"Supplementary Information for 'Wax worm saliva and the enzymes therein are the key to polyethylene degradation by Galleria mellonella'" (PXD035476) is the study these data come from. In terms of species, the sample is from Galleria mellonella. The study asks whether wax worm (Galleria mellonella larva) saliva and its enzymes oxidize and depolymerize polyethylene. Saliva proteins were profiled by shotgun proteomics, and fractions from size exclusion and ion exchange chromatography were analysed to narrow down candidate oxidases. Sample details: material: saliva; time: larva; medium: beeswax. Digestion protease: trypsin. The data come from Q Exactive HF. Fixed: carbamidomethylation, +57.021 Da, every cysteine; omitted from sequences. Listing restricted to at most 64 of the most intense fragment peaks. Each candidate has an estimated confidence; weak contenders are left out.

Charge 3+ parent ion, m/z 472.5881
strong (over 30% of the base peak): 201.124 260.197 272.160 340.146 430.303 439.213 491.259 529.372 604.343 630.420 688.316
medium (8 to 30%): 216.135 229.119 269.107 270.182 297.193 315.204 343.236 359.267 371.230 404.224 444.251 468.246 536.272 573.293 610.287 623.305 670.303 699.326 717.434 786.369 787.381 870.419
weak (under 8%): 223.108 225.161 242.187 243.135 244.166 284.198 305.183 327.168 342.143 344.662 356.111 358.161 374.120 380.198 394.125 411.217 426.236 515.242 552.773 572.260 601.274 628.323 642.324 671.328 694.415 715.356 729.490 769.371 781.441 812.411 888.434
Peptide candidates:
* MHAVPYIISQTR [almost certain, 99%]
Molecular formula: C63H102N18O17S
Monoisotopic mass: 1414.7391 Da
Precursor error: +2.4 ppm
Protein match: Carboxylic ester hydrolase (LOC113509325, A0ABM3MDG7)
Species: Galleria mellonella
Measured neutral mass: 1414.742 Da
Identified fragments: 269.107 = b2, 340.146 = b3, 404.224 = y3, 411.217 = a4, 439.213 = b4, 491.259 = y4, 536.272 = b5, 604.343 = y5, 699.326 = b6, 717.434 = y6, 812.411 = b7
Probably co-isolated: SKVEEDVTVAVLK, charge 3, m/z 472.94; its peaks: 216.135 = b2, 260.197 = y2, 315.204 = b3, 359.267 = y3, 430.303 = y4, 529.372 = y5, 573.293 = b5, 630.420 = y6, 688.316 = b6, 729.490 = y7, 787.381 = b7, 888.434 = b8